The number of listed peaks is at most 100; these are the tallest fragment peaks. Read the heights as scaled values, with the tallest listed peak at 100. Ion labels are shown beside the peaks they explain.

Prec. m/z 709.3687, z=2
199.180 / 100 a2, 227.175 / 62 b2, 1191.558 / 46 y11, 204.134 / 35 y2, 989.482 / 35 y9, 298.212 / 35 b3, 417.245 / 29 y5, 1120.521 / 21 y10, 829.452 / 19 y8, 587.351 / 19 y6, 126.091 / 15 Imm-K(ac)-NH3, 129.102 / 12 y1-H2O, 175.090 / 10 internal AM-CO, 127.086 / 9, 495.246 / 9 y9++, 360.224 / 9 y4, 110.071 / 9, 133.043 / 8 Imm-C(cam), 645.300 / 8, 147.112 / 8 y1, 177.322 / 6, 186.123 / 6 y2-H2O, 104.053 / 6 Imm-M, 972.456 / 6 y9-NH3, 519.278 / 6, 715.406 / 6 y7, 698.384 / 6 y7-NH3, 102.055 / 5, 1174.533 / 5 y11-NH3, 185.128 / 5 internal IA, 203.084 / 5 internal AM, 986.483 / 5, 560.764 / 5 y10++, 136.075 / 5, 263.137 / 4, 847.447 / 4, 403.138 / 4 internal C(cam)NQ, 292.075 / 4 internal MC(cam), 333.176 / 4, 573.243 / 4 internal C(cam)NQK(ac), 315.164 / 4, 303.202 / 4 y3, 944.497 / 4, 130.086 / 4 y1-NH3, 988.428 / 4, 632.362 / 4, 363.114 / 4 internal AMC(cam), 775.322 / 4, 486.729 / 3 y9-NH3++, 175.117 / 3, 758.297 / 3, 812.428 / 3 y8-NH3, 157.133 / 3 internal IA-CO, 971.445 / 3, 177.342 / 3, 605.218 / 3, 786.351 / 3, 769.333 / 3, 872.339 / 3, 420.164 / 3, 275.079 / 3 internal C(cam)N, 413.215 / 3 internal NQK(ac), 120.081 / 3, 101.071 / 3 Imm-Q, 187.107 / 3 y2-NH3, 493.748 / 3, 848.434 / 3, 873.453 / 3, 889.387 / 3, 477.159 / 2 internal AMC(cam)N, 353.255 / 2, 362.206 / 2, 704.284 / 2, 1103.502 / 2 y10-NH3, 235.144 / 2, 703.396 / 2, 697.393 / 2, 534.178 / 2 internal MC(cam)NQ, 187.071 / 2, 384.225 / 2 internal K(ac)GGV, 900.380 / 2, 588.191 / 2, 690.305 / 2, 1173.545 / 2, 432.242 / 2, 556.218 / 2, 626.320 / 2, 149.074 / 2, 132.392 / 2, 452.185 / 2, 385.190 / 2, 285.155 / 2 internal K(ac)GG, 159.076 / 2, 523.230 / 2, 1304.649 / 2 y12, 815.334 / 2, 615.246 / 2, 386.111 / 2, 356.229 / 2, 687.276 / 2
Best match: IIAMC(cam)NQK(ac)GGVGK (confident, 99%)
Modified residues: carbamidomethylation on C5 and acetylation on K8
Theoretical neutral mass: 1416.7217 Da
Share of listed intensity explained: 77%
Cleavages seen: 12 of 12
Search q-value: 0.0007
Source protein: Partitioning or sporulation protein (SCO1772, Q9S228)
Species: Streptomyces coelicolor
Precursor neutral mass: 1416.723 Da
Order not fixed by the main ion series: none

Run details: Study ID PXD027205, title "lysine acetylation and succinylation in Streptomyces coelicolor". This sample is of Streptomyces coelicolor origin. Recorded for this sample: strain: M145; material: mycelium cells; medium: TSB with 50 mM glucose; time: log phase, 2 days. Proteins were cut into peptides with trypsin. The measurements used Q Exactive HF-X as the mass spectrometer and HCD for fragmentation.